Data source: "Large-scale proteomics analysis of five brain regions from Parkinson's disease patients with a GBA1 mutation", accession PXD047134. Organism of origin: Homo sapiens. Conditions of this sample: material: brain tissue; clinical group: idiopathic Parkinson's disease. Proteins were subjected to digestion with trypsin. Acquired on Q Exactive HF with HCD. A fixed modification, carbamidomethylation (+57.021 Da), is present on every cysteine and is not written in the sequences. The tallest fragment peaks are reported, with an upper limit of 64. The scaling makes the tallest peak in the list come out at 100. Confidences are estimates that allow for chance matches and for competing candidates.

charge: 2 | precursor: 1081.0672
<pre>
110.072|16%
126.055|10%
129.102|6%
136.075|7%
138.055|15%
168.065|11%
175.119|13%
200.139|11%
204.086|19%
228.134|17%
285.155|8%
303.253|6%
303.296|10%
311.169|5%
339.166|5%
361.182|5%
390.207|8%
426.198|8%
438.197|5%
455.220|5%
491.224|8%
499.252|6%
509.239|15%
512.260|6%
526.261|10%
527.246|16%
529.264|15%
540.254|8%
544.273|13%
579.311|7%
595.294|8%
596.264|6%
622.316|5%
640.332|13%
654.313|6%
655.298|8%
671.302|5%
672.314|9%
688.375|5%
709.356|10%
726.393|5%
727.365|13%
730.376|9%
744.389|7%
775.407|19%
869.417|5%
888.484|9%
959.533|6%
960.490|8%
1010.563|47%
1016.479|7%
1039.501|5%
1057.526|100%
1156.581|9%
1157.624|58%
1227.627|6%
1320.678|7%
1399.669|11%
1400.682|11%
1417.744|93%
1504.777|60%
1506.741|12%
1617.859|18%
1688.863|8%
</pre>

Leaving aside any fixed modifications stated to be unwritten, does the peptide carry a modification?
No modification to report.

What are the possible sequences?
1. NLGSTALSPYPTAISGLQSQR [99%]

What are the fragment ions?
1417.744 → y13
1504.777 → y14
1157.624 → y11
775.407 → y7
1617.859 → y15
228.134 → b2
527.246 → b6-NH3
175.119 → y1
544.273 → b6
640.332 → b7-NH3
727.365 → b8-NH3
200.139 → a2
526.261 → b6-H2O
888.484 → y8
390.207 → y3
285.155 → b3
1320.678 → y12
744.389 → b8
579.311 → y11^2+
136.075 → immonium Y
959.533 → y9
455.220 → b5-H2O
688.375 → y6

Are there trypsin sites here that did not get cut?
No site was missed.

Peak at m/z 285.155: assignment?
That's b3 at m/z 285.155, in other words the first 3 residues (NLG), charge 1+.

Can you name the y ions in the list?
y1, y3, y6, y7, y8, y9, y11, y12, y13, y14 and y15.